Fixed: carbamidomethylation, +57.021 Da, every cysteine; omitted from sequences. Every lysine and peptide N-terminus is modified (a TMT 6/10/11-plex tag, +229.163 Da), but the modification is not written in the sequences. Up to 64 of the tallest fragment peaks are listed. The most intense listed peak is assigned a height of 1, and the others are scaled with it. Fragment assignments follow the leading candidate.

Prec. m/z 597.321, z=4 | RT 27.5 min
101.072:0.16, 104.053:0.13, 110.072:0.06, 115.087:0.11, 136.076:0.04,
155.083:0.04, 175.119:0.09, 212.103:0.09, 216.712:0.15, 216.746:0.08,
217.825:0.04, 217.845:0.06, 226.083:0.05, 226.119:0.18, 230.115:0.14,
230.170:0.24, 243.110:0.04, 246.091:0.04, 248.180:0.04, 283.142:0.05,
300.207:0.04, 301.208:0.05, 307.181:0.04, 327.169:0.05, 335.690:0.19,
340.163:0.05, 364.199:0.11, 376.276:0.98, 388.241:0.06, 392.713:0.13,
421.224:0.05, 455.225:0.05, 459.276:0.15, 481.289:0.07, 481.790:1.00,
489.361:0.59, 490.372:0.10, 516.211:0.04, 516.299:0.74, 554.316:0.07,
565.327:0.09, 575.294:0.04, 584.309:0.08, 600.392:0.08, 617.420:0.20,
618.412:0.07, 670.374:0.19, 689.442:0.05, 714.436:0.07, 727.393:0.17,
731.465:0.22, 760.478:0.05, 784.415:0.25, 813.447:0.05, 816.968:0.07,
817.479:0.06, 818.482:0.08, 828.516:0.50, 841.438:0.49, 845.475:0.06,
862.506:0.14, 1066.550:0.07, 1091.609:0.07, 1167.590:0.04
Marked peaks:
immonium Q	101.072
immonium M	104.053
int(GP)	155.083
int(GPG)	212.103
int(PQ)	226.119
int(QT)	230.115
intact tag	230.170
int(NQ)	243.110
int(MN)	246.091
int(GPQ)	283.142
b1	301.208
int(PQT)	327.169
int(GGPQ)	340.163
y1	376.276
b2	388.241
int(PQTQ)	455.225
b3	459.276
y2	489.361
b4	516.299
y3-NH3	600.392
y3	617.420
b6	670.374
y4-NH3	714.436
b7	727.393
y4	731.465
b8	784.415
a9	813.447
b9	841.438
y5-NH3	845.475
y5	862.506
b11	1066.550
y7	1091.609
b12	1167.590
Sequences that fit:
1. ASAGPGGGGPQTQTQMNQLK, 99%
Modified residues: only the fixed ones; Calculated mass: 2385.2476 Da; Matched intensity: 62%; Backbone bonds with an ion: 16 of 19; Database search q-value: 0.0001; Protein: Probable ATP-dependent RNA helicase DDX6 (Ddx6, D3ZD73); Residues: 27-46; Precursor neutral mass: 2385.255 Da; Stretches of unproven order: P5-G6, P10-Q11, T14-Q15

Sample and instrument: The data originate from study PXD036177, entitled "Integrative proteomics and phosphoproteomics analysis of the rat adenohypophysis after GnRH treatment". This one is from Rattus norvegicus. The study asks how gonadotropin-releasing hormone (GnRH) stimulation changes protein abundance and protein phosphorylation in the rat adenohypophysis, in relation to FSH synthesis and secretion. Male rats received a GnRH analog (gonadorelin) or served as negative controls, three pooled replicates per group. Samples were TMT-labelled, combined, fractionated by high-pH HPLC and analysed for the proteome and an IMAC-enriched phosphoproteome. The sample: material: adenohypophysis; multiplexed conditions: negative control and GnRH (gonadorelin) treated. Digestion enzyme: trypsin. Recorded with HCD fragmentation (instrument: Q Exactive HF).